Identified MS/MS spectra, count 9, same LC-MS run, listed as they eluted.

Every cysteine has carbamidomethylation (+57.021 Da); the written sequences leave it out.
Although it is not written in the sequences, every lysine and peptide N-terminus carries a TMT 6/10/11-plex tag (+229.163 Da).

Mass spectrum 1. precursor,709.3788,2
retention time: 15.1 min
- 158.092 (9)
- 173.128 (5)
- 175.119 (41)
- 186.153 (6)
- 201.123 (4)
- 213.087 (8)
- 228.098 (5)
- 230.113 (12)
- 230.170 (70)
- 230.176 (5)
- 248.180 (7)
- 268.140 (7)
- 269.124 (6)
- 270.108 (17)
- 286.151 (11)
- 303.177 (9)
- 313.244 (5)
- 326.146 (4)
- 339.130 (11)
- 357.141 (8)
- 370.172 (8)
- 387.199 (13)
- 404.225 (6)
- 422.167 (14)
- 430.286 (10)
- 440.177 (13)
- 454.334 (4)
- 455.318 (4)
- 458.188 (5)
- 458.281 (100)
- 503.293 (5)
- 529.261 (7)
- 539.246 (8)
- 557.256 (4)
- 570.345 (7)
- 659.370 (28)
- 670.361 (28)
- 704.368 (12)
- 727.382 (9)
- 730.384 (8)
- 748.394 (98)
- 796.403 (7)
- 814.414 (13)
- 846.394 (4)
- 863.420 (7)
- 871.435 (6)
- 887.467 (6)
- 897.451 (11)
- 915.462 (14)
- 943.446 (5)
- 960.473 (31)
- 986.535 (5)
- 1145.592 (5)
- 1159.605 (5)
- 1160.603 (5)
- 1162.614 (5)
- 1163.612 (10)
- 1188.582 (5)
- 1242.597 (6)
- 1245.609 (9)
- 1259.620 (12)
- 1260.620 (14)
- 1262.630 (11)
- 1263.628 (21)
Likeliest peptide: EVPDGISTNTR
Posterior probability: 90%
Alternative assignments: EVPDGSITNTR, probability 5%
Two adjacent residues could be the other way round.
Molecular formula: C56[13C]4H101N16[15N]O22; Matched intensity: 53%; Cleavages seen: 5 of 10
Fragment annotation (top candidate): b2 at 458.281, y7 at 748.394, cleaved tag at 230.170, y1 at 175.119, y9 at 960.473, b4 at 670.361, int(PDG) at 270.108, a2 at 430.286, b5 at 727.382, y1-NH3 at 158.092, int(PD) at 213.087, y7-H2O at 730.384, y8 at 863.420, y9-NH3 at 943.446, int(IS-CO) at 173.128, y8-NH3 at 846.394, int(IS) at 201.123

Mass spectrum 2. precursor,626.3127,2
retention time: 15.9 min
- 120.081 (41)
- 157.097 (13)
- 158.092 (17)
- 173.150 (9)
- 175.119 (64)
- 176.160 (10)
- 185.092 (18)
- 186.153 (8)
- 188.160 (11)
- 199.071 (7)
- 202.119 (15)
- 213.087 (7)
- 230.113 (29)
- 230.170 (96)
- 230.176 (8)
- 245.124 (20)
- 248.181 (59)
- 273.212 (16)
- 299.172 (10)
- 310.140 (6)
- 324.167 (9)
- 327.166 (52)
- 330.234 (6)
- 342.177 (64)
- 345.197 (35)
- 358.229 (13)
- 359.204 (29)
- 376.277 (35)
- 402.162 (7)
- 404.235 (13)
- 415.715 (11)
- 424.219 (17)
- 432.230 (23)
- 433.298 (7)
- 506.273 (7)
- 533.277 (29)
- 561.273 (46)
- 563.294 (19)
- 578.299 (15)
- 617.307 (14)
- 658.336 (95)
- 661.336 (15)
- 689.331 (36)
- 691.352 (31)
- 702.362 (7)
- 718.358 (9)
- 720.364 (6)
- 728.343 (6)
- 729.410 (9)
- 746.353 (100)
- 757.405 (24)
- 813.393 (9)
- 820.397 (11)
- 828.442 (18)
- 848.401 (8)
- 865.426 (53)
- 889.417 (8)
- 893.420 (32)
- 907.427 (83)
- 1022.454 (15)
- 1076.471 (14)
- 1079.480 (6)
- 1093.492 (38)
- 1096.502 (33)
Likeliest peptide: DSEQGFPSR
Posterior probability: 99%
Molecular formula: C50[13C]4H83N14[15N]O19; Matched intensity: 60%; Cleavages seen: 7 of 8
Fragment annotation: b5 at 746.353, cleaved tag at 230.170, y8 at 907.427, y1 at 175.119, y3-NH3 at 342.177, a6 at 865.426, b3 at 561.273, imm. F at 120.081, b4 at 689.331, b1 at 345.197, b6 at 893.420, y6 at 691.352, y3 at 359.204, a3 at 533.277, b2 at 432.230, y2-NH3 at 245.124, y5 at 563.294, int(PS) at 185.092, y1-NH3 at 158.092, a4 at 661.336, parent-H2O++ at 617.307, int(PS-CO) at 157.097, a2 at 404.235, y7 at 820.397, a5 at 718.358, y8-H2O at 889.417, y4 at 506.273, int(SEQG) at 402.162, b5-H2O at 728.343

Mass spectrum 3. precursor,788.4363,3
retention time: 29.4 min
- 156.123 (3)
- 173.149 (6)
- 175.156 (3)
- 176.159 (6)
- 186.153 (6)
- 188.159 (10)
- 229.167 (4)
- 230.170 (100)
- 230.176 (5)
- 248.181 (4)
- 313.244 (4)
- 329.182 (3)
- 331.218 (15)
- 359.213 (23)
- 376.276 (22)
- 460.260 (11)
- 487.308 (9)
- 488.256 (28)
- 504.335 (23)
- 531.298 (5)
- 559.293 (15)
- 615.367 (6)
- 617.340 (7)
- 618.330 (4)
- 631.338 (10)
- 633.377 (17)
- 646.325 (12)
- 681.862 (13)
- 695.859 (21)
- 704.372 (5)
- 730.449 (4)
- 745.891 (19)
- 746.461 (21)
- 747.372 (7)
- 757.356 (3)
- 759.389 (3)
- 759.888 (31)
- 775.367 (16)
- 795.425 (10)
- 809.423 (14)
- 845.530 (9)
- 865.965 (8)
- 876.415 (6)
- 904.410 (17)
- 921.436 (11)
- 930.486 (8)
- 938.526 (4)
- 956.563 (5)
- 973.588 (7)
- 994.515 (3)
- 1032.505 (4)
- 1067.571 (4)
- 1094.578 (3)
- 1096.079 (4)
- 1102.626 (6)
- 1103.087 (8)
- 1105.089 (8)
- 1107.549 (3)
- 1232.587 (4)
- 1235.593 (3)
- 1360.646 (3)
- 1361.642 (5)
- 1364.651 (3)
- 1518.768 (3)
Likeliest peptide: EEASEEKEQVLEQK
Posterior probability: 99%
Molecular formula: C93[13C]12H174N21[15N]3O36; Matched intensity: 74%; Cleavages seen: 13 of 13
Fragment annotation: cleaved tag at 230.170, b9++ at 759.888, b2 at 488.256, y2 at 504.335, b1 at 359.213, y1 at 376.276, b8++ at 695.859, y4 at 746.461, b6 at 904.410, y3 at 633.377, b5 at 775.367, a1 at 331.218, b3 at 559.293, b10++ at 809.423, b4 at 646.325, a2 at 460.260, b7++ at 631.338, y5 at 845.530, y2-NH3 at 487.308, b12++ at 930.486, b11++ at 865.965, a5 at 747.372, y6 at 973.588, y7 at 1102.626, a6 at 876.415, y3-H2O at 615.367, y6-NH3 at 956.563, a3 at 531.298, y8++ at 730.449, a4 at 618.330, y12++ at 938.526, b9 at 1518.768, b5-H2O at 757.356, b13++ at 994.515

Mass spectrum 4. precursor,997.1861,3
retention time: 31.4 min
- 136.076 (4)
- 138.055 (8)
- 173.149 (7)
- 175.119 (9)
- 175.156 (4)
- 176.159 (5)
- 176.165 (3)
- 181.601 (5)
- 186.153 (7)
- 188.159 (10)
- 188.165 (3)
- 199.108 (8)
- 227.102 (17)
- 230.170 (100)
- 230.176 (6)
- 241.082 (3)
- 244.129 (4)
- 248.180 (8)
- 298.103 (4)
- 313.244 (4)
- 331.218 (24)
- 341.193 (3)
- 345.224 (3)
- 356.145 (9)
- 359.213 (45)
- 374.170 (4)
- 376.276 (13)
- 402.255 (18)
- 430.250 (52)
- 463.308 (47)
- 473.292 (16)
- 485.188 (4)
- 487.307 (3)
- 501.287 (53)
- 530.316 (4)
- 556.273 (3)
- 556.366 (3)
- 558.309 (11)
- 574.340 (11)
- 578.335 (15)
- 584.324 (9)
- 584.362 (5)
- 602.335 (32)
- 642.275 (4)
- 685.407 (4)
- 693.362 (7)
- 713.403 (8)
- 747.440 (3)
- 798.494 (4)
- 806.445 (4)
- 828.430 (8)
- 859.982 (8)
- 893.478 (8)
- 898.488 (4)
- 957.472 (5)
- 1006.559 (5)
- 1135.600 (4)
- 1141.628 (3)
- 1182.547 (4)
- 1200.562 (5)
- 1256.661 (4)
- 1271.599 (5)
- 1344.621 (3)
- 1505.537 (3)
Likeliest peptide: EAATPEEEGGAPEKEISIDDSK
Posterior probability: 99%
Molecular formula: C119[13C]12H212N27[15N]3O48; Matched intensity: 79%; Cleavages seen: 16 of 21
Fragment annotation: cleaved tag at 230.170, b3 at 501.287, b2 at 430.250, y2 at 463.308, b1 at 359.213, b4 at 602.335, a1 at 331.218, a2 at 402.255, int(PE) at 227.102, a3 at 473.292, y3 at 578.335, y1 at 376.276, a4 at 574.340, int(PEE) at 356.145, b4-H2O at 584.324, y6 at 893.478, int(PEKE) at 713.403, int(TP) at 199.108, b6 at 828.430, y11++ at 859.982, y4 at 693.362, y7 at 1006.559, int(PEK) at 584.362, b7 at 957.472, b11 at 1271.599, b10 at 1200.562, b10-H2O at 1182.547, y5 at 806.445, int(AAT) at 244.129, int(PEEE) at 485.188, y8 at 1135.600, int(EK) at 487.307

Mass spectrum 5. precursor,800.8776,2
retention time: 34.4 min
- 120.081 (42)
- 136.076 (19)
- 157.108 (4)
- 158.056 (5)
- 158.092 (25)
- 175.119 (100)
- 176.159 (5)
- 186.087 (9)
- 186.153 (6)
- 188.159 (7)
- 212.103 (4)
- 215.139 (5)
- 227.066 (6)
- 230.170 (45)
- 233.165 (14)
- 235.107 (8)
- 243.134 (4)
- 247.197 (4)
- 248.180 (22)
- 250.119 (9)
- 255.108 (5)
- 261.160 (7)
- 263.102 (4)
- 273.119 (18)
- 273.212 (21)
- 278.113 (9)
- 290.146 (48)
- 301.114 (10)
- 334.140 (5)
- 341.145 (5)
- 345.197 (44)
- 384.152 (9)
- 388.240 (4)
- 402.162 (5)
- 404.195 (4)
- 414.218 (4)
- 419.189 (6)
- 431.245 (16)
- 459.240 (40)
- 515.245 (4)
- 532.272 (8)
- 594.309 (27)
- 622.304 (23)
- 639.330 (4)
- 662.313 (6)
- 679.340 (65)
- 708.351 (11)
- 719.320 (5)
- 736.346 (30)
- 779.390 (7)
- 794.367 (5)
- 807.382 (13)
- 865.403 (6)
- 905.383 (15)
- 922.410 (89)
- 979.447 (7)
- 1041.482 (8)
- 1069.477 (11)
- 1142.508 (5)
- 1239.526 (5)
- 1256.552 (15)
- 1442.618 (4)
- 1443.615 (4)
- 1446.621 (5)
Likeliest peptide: DNYNADFLEDR
Posterior probability: 99%
Molecular formula: C66[13C]4H102N17[15N]O25; Matched intensity: 87%; Cleavages seen: 10 of 10
Fragment annotation: y1 at 175.119, b6 at 922.410, y5 at 679.340, y2 at 290.146, cleaved tag at 230.170, b1 at 345.197, imm. F at 120.081, b2 at 459.240, b4 at 736.346, a3 at 594.309, y1-NH3 at 158.092, b3 at 622.304, imm. Y at 136.076, y2-NH3 at 273.119, a2 at 431.245, b6-NH3 at 905.383, y10 at 1256.552, int(FL-CO) at 233.165, b5 at 807.382, a4 at 708.351, b7 at 1069.477, int(NAD) at 301.114, int(NY) at 278.113, int(NY-CO) at 250.119, int(NA) at 186.087, a7 at 1041.482, y4 at 532.272, int(DF-CO) at 235.107, int(FL) at 261.160, a5 at 779.390, y8 at 979.447, y7 at 865.403, y5-NH3 at 662.313, y3 at 419.189, y3-NH3 at 402.162, y10-NH3 at 1239.526, int(LE-CO) at 215.139, b4-NH3 at 719.320, y6 at 794.367, y9 at 1142.508, int(ADF) at 334.140, int(DF) at 263.102, int(LE) at 243.134, y1-H2O at 157.108, y4-NH3 at 515.245

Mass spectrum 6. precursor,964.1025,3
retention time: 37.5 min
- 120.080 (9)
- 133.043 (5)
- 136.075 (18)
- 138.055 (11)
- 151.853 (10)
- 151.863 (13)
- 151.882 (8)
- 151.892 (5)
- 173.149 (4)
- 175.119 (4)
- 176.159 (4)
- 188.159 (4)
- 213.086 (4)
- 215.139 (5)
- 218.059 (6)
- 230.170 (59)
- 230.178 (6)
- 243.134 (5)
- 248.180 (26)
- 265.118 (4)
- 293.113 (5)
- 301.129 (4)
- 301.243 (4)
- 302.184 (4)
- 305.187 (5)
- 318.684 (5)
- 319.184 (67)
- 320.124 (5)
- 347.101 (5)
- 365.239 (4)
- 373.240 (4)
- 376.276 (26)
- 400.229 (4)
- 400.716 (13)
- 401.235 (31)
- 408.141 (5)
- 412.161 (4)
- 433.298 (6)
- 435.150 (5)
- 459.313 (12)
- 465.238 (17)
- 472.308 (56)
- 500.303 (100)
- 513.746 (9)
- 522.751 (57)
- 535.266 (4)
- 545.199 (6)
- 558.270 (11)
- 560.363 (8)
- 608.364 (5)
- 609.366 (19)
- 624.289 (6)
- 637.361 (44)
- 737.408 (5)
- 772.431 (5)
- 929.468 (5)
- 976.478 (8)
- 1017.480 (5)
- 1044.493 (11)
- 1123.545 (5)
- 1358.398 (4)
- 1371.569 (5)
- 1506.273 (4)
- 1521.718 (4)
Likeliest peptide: GGGVHYEDACGELEFGDDETM(ox)K
Posterior probability: 90%
Molecular formula: C116[13C]8H186N28[15N]2O45S2; Matched intensity: 78%; Cleavages seen: 8 of 21
Fragment annotation: b4 at 500.303, b5++ at 319.184, cleaved tag at 230.170, b8++ at 522.751, a4 at 472.308, b5 at 637.361, b3 at 401.235, y1 at 376.276, a5 at 609.366, imm. Y at 136.075, b7++ at 465.238, b6++ at 400.716, y2-CH4SO at 459.313, b8 at 1044.493, b9++ at 558.270, imm. F at 120.080, b8-H2O++ at 513.746, y3-CH4SO at 560.363, y7-CH4SO at 976.478, int(CG) at 218.059, int(HYED) at 545.199, imm. C(cam) at 133.043, int(DAC) at 347.101, int(EL) at 243.134, int(FGD) at 320.124, int(FGDD) at 435.150, y8-CH4SO at 1123.545, int(YED) at 408.141, b7 at 929.468, int(YE) at 293.113, int(EL-CO) at 215.139, int(HY) at 301.129, int(YE-CO) at 265.118, a3 at 373.240

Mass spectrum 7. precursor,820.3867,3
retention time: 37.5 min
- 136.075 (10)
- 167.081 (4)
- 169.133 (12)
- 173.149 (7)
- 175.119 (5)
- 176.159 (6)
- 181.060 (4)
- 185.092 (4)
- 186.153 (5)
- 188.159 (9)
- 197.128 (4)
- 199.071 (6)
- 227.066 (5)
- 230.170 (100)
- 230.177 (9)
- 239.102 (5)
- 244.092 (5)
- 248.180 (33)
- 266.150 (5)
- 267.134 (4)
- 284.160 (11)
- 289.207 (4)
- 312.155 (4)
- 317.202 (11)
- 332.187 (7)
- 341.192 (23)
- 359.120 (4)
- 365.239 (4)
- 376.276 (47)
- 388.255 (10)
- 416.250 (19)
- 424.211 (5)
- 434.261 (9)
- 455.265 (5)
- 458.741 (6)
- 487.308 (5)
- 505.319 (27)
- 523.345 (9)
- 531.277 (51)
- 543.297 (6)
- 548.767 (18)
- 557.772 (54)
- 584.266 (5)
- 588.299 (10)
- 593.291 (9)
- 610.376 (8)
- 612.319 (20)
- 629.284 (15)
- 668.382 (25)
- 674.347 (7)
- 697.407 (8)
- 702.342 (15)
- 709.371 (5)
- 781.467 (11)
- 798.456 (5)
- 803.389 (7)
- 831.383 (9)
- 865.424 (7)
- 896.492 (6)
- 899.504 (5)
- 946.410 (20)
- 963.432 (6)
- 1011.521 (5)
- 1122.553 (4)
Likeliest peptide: WNGNEDM(ox)IDQDDLYEK
Posterior probability: 90%
Molecular formula: C100[13C]8H161N23[15N]2O38S; Matched intensity: 35%; Cleavages seen: 7 of 15
Fragment annotation: cleaved tag at 230.170, y1 at 376.276, y2 at 505.319, y3 at 668.382, b1 at 416.250, y4 at 781.467, imm. Y at 136.075, a1 at 388.255, y5 at 896.492, y6 at 1011.521, y2-H2O at 487.308, y7-NH3 at 1122.553, int(NED) at 359.120

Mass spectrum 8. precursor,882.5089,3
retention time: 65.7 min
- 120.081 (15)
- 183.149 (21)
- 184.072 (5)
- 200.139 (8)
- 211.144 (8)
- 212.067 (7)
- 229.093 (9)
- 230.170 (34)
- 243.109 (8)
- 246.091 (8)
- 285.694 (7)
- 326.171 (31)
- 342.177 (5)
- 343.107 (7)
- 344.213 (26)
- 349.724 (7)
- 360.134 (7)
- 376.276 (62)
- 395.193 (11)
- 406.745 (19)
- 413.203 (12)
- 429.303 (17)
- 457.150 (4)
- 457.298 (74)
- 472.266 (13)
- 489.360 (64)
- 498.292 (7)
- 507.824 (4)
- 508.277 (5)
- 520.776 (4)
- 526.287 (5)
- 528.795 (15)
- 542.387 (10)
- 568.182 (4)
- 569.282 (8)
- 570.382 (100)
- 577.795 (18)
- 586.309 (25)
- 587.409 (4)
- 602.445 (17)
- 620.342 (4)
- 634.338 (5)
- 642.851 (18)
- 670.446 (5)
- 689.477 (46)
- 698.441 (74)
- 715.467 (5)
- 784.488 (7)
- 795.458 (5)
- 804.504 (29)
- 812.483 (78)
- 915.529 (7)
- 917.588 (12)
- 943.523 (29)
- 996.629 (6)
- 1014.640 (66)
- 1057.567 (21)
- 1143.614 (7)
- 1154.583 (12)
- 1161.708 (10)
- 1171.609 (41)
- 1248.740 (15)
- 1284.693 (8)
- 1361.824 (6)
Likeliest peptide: NLIQNMNNIISFPLDSLLK
Posterior probability: 99%
Molecular formula: C114[13C]8H203N27[15N]2O33S; Matched intensity: 83%; Cleavages seen: 18 of 18
Fragment annotation: b3 at 570.382, b5 at 812.483, b4 at 698.441, b2 at 457.298, y7 at 1014.640, y2 at 489.360, y1 at 376.276, y4 at 689.477, b8 at 1171.609, cleaved tag at 230.170, int(PLD) at 326.171, b6 at 943.523, y5 at 804.504, b1 at 344.213, b7 at 1057.567, int(PL-CO) at 183.149, a2 at 429.303, y3 at 602.445, imm. F at 120.081, y9 at 1248.740, int(PLDS) at 413.203, b8-NH3 at 1154.583, y6 at 917.588, a3 at 542.387, y8 at 1161.708, int(NN) at 229.093, b9 at 1284.693, int(NM) at 246.091, int(QN) at 243.109, int(PL) at 211.144, a6 at 915.529, a5 at 784.488, a8 at 1143.614, int(NMN) at 360.134, y10 at 1361.824, y7-H2O at 996.629, a4 at 670.446, int(NNI) at 342.177, int(PLDSL) at 526.287, b5-NH3 at 795.458, y7++ at 507.824

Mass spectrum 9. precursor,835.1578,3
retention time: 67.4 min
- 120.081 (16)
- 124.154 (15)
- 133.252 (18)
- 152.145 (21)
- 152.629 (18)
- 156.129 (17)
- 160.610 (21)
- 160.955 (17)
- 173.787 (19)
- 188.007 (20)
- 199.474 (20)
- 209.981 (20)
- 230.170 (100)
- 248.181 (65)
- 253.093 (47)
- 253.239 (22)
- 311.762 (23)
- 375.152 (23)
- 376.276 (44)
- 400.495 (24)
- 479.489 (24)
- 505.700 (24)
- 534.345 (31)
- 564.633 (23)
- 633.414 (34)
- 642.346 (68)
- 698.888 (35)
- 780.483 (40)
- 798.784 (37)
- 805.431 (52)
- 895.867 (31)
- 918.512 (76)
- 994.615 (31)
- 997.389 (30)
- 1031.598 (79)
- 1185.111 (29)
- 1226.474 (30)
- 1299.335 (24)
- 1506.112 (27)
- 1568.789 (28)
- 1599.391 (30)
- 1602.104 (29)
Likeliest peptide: FLEGELIHDLLTIFVSAK
Posterior probability: 99%
Molecular formula: C113[13C]8H193N23[15N]2O31; Matched intensity: 44%; Cleavages seen: 10 of 17
Fragment annotation: cleaved tag at 230.170, b7 at 1031.598, b6 at 918.512, b9++ at 642.346, b5 at 805.431, y1 at 376.276, y5 at 780.483, b10++ at 698.888, y4 at 633.414, y7 at 994.615, y3 at 534.345, imm. F at 120.081

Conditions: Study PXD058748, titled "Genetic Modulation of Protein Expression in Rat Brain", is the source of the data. The origin of the sample is Rattus norvegicus. Brain proteomes of two parental rat strains and 29 HXB/BXH recombinant inbred strains were profiled by TMT-based proteomics to map genetic regulation of protein expression. Runs are fractions of pooled TMT-labelled samples, so individual strains are mixed within each run. Recorded for this sample: material: whole brain. Enzyme used for proteolysis: trypsin. For these measurements the instrument was Orbitrap Fusion and fragmentation was done by HCD.